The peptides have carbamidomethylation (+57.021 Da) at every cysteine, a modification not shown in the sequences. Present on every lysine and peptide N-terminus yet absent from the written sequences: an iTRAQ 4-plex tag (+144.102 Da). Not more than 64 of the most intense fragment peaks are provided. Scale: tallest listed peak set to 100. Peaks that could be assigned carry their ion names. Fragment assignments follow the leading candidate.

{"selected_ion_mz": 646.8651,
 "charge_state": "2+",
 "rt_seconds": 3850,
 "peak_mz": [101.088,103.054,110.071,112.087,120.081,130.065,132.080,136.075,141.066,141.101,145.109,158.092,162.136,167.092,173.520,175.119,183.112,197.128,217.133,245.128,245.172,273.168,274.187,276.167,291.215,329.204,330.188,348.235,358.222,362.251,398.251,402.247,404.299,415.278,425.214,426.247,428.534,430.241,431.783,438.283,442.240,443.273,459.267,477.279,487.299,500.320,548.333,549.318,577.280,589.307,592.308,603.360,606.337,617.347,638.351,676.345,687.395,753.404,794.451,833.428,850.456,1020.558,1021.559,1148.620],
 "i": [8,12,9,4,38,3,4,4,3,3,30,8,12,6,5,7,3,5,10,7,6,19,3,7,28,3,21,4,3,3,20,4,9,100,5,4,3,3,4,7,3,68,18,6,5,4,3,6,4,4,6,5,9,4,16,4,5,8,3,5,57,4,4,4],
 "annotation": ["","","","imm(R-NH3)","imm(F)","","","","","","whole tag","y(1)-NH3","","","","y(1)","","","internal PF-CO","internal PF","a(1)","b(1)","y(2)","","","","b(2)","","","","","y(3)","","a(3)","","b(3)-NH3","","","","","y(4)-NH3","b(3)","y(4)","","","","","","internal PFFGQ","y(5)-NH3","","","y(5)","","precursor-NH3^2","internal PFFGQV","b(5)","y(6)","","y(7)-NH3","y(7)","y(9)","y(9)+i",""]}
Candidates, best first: {"QGIPFFGQVR": "99%"}
Mods: only the fixed ones; Chemical formula: C58[13C]3H93N16[15N]O14; Theoretical neutral mass: 1291.7159 Da; Intensity explained: 68%; Bonds covered: 9 of 9; Protein match: Alpha-2-macroglobulin (A2M, P01023)

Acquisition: Sample organism: Homo sapiens. Experimental condition: material: brain vessel tissue; groups in itraq mix: control and three intracranial aneurysm subgroups (pooled). Digestion of the proteins employed trypsin. Acquired on LTQ Orbitrap with HCD.